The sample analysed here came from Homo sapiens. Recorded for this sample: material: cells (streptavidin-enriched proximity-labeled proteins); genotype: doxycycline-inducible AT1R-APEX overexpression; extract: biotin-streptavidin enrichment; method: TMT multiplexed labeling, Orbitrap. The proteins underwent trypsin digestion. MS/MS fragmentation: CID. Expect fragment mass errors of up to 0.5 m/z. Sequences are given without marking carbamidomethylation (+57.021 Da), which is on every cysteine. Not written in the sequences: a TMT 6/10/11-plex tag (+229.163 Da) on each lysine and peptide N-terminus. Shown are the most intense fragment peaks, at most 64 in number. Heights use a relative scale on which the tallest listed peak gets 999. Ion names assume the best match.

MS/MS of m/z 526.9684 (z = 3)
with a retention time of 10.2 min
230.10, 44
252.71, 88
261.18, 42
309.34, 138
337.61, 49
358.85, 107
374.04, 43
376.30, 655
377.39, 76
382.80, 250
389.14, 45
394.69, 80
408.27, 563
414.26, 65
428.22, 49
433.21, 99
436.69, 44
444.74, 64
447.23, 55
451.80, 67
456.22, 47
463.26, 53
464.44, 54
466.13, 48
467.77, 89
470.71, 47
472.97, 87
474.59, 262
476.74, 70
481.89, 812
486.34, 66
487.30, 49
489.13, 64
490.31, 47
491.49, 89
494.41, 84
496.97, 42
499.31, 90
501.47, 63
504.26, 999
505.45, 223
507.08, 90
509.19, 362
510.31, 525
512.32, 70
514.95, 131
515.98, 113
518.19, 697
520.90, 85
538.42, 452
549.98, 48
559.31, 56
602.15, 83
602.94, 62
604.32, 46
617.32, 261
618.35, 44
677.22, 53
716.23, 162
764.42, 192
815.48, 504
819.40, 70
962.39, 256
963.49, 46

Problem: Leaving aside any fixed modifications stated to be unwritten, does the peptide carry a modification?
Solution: No, nothing to report.

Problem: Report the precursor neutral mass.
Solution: It is 1577.883 Da, since (m/z − 1.00728) × 3 gives that value.

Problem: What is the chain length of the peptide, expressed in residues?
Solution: It has 9 residues.

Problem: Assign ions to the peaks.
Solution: y1 +K (376.30); y2 +Q (504.26); y2++ (252.71); y3 +I (617.32); y3++ (309.34); y4 +F (764.42); y4++ (382.80); b4 (716.23); b4++ (358.85); b5 +V (815.48); b5++ (408.27); b6 +F (962.39); b6++ (481.89); b7++ +I (538.42); b8++ +Q (602.15); y2-H2O (486.34); parent-H2O+++ (520.90); y1 isotope (377.39); y2 isotope (505.45); y3 isotope (618.35); b6 isotope (963.49)

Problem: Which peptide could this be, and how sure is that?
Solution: DDQQVFIQK
ID confidence: 0.99

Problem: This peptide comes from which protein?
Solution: BTB/POZ domain-containing protein KCTD3 (KCTD3, Q9Y597), residues 495 to 503 (not unique: other genes encoding it, 1).

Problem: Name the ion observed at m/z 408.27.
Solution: At m/z 408.27 the ion is b5++, which denotes the first 5 residues (DDQQV), charge 2+.

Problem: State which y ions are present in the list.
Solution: y1, y2, y3 and y4.